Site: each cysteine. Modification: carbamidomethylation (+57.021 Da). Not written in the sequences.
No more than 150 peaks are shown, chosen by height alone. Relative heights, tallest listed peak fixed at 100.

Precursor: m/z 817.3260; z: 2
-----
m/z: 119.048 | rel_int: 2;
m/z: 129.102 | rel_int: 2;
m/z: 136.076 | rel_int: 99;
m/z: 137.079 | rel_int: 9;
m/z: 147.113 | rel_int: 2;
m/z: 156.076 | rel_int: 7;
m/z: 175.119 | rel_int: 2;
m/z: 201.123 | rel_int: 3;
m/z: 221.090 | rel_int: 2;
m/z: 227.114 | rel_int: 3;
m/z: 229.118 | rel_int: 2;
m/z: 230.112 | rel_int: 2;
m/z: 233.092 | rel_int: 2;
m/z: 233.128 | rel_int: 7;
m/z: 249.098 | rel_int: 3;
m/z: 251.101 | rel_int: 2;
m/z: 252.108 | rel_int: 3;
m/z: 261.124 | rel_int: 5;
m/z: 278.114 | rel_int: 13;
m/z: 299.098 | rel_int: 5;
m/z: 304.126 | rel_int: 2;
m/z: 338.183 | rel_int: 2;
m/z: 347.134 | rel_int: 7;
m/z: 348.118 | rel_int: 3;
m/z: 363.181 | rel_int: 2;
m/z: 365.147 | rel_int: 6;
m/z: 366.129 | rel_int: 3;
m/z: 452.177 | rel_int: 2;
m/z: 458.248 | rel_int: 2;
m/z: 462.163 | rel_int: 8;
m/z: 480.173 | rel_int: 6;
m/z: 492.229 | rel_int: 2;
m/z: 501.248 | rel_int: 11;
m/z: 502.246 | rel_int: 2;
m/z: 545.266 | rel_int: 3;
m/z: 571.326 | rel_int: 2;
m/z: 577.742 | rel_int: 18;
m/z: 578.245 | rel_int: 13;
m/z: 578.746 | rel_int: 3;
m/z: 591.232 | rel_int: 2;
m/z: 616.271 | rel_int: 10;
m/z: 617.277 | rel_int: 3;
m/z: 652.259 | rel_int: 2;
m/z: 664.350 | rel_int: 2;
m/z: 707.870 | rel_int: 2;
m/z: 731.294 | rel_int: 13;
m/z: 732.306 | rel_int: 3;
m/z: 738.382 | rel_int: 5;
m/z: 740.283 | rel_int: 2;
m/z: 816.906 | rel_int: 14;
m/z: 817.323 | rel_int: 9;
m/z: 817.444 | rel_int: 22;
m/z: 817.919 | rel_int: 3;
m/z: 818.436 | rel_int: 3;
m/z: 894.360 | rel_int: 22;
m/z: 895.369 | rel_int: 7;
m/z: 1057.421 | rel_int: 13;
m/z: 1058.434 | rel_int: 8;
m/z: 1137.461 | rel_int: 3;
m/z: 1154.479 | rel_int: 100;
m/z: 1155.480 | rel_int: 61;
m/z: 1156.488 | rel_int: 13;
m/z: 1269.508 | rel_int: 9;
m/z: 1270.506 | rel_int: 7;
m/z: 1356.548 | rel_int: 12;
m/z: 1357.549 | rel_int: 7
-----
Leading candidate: GGYSDPYYDDYYR
Assignment confidence: 0.99
Modified residues: none
Molecular formula: C75H92N16O26
Theoretical neutral mass: 1632.6369 Da
Precursor mass error: +0.4 ppm
Share of listed intensity explained: 84%
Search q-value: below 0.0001
Source protein: RRM domain-containing protein (NEZAVI_LOCUS9636, A0A9P0HDL2)
Protein positions: 487-499
Protein's organism: Nezara viridula
Precursor neutral mass: 1632.637 Da
Order taken from the database: G1-Y3
Peak labels: 1154.479 y8; 136.076 Y immonium; 1155.480 y8 isotope; 894.360 y6; 577.742 y8++; 278.114 b3; 1156.488 y8 2nd isotope; 1057.421 y7; 731.294 y5; 578.245 y8++ isotope; 1356.548 y10; 501.248 y3; 616.271 y4; 137.079 Y immonium isotope; 1269.508 y9; 817.323 precursor++; 1058.434 y7 isotope; 462.163 b5-H2O; 233.128 int(PY-CO); 1270.506 y9 isotope; 347.134 b4-H2O; 895.369 y6 isotope; 1357.549 y10 isotope; 480.173 b5; 365.147 b4; 261.124 int(PY); 348.118 int(YSD-H2O); 1137.461 y8-NH3; 578.746 y8++ 2nd isotope; 617.277 y4 isotope; 366.129 int(YSD); 175.119 y1; 251.101 int(YS); 740.283 b7; 221.090 int(GY); 233.092 int(YS-H2O); 502.246 y3 isotope; 338.183 y2; 452.177 a5

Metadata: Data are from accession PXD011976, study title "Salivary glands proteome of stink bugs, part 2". The sample comes from Nezara viridula. Experimental condition: material: salivary glands; sex and stage: mature female; extract: soluble protein extract, trypsin digest. Protease for the digest: trypsin. Which instrument? Q Exactive Plus.